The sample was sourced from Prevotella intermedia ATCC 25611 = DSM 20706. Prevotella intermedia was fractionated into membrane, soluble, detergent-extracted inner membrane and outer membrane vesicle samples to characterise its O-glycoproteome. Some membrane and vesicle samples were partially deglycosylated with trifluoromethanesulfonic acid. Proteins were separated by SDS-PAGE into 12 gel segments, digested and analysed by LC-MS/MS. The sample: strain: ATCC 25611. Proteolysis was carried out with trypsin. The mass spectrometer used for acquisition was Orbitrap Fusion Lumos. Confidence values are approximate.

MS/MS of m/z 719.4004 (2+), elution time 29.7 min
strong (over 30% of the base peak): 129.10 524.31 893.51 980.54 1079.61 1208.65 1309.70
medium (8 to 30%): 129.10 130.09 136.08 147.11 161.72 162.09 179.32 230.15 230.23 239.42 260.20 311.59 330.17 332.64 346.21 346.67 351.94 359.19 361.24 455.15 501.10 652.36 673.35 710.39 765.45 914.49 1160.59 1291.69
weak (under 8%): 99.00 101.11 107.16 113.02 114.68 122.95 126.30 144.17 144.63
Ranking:
- KTEVSQLQYTLK, confident
PTMs: none
Formula: C64H108N16O21
Error: -0.9 ppm
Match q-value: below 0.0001
Observed mass: 1436.786 Da
Stretches of unproven order: none
Marked peaks: 101.11 (a1) | 129.10 (y1-H2O) | 130.09 (y1-NH3) | 136.08 (imm(Y)) | 147.11 (y1) | 230.15 (b2) | 260.20 (y2) | 330.17 (int TEV) | 359.19 (b3) | 361.24 (y3) | 524.31 (y4) | 652.36 (y5) | 673.35 (b6) | 710.39 (precursor-H2O²⁺) | 765.45 (y6) | 893.51 (y7) | 914.49 (b8) | 980.54 (y8) | 1079.61 (y9) | 1160.59 (b10-H2O) | 1208.65 (y10) | 1291.69 (b11) | 1309.70 (y11)